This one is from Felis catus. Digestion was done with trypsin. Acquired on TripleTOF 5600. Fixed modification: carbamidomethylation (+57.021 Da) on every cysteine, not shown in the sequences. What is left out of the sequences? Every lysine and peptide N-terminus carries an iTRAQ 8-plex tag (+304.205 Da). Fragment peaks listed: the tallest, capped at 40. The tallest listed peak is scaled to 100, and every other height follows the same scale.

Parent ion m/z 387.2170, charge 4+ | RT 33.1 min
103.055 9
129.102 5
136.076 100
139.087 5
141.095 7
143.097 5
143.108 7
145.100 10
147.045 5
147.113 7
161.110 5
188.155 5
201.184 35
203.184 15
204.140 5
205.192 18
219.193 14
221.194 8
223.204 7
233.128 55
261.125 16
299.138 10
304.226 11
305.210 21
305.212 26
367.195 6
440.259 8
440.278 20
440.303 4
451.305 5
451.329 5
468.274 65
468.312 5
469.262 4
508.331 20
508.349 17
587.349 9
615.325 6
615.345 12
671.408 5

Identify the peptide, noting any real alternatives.
YFPYYGK
Estimated confidence: 0.98

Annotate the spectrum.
{"136.076": "imm. Y", "305.212": "intact tag", "440.278": "a1", "468.274": "b1", "508.331": "y2", "587.349": "a2", "615.345": "b2", "671.408": "y3"}

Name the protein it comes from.
Sodium/potassium-transporting ATPase subunit beta-3 (FGF2, A0ABI7XL41), residues 365 to 371 (not unique: other genes encoding it, 1).

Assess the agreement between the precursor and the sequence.
Against the calculated m/z of 387.2195, the error is -6.4 ppm.